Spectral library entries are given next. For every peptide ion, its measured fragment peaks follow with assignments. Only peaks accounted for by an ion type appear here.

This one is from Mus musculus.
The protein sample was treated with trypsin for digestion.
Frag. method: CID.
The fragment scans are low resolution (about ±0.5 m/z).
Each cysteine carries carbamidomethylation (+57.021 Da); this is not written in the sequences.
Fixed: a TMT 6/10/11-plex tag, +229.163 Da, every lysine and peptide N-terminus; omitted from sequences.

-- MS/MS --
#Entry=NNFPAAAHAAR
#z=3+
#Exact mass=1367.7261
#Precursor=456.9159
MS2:
175.09 / 8 = y1
227.66 / 23 = y4++
246.18 / 8 = y2
263.22 / 13 = y5++
303.27 / 21 = b3++
317.23 / 30 = y3
344.23 / 16 = b1
382.84 / 100 = y8++
387.29 / 45 = b5++
422.71 / 41 = b6++
437.18 / 9 = y4-NH3
441.16 / 6 = b2-NH3
451.15 / 45 = precursor-H2O+++
454.19 / 22 = y4
525.20 / 48 = y5
526.68 / 35 = b8++
562.21 / 12 = b9++
596.19 / 46 = y6
597.32 / 17 = y6 M+1
605.27 / 97 = b3
606.35 / 26 = b3 M+1
667.21 / 30 = y7
668.23 / 8 = y7 M+1
764.28 / 49 = y8
765.23 / 10 = y8 M+1
773.25 / 22 = b5
774.22 / 8 = b5 M+1
844.27 / 10 = b6
Assignment confidence: 99%

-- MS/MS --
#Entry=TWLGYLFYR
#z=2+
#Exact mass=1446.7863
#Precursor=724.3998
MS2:
517.17 / 14 = b2
630.17 / 41 = b3
687.36 / 20 = b4
715.43 / 100 = precursor-H2O++
818.25 / 32 = y6
850.30 / 25 = b5
931.36 / 21 = y7
963.44 / 40 = b6
1110.39 / 33 = b7
1117.54 / 37 = y8
1273.46 / 16 = b8
Assignment confidence: 99%

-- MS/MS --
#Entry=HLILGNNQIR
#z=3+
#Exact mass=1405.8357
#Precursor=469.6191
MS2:
288.06 / 15 = y2
297.36 / 68 = b3++
351.16 / 15 = y6++
353.71 / 52 = b4++
367.23 / 17 = b1
382.38 / 34 = b5++
407.73 / 100 = y7++
439.10 / 23 = b6++
480.25 / 41 = b2
530.07 / 13 = y4
593.30 / 82 = b3
594.24 / 22 = b3 M+1
644.13 / 15 = y5
701.20 / 71 = y6
702.28 / 17 = y6 M+1
814.23 / 49 = y7
815.29 / 18 = y7 M+1
Assignment confidence: 99%